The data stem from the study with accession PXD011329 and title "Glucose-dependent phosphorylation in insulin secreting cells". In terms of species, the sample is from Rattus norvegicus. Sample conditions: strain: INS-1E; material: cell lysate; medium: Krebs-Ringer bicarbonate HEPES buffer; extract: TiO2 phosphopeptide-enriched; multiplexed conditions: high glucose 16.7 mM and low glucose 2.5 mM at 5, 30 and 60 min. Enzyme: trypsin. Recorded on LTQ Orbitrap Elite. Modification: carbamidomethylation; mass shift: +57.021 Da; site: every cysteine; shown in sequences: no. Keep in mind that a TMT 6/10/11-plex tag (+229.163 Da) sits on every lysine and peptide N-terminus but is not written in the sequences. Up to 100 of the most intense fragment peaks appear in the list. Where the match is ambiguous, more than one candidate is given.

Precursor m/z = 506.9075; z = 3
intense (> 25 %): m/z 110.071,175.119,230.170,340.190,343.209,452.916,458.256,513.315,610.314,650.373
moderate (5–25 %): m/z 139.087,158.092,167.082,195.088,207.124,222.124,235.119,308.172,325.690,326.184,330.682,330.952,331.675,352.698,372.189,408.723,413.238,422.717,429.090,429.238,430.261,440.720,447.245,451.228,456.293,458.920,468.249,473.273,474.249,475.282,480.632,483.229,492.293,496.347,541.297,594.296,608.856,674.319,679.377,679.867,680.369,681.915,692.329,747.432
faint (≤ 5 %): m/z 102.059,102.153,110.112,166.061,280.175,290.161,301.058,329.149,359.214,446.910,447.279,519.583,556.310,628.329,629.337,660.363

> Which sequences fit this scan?
NNM[Oxidation]S[Phospho]PHGIPAR
Certainty: 99%

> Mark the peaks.
| m/z | ion |
|---|---|
| 110.071 | H immonium |
| 158.092 | y1-NH3 |
| 175.119 | y1 |
| 195.088 | internal HG |
| 207.124 | internal PH-CO |
| 230.170 | whole tag |
| 235.119 | internal PH |
| 308.172 | internal HGI |
| 325.690 | y6++ |
| 326.184 | y3-NH3 |
| 343.209 | y3 |
| 408.723 | y8-H3PO4++ |
| 430.261 | a2 |
| 456.293 | y4 |
| 458.256 | b2 |
| 474.249 | p-H3PO4+++ |
| 483.229 | b7-H3PO4++ |
| 513.315 | y5 |
| 541.297 | b3-CH4SO |
| 650.373 | y6 |
| 674.319 | b4-H3PO4 |
| 747.432 | y7 |

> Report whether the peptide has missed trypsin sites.
No missed cleavages.

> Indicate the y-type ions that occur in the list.
y1, y3, y4, y5, y6 and y7.

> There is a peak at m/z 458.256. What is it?
The signal at m/z 458.256 is annotated b2: the first 2 residues (NN), charge 1+.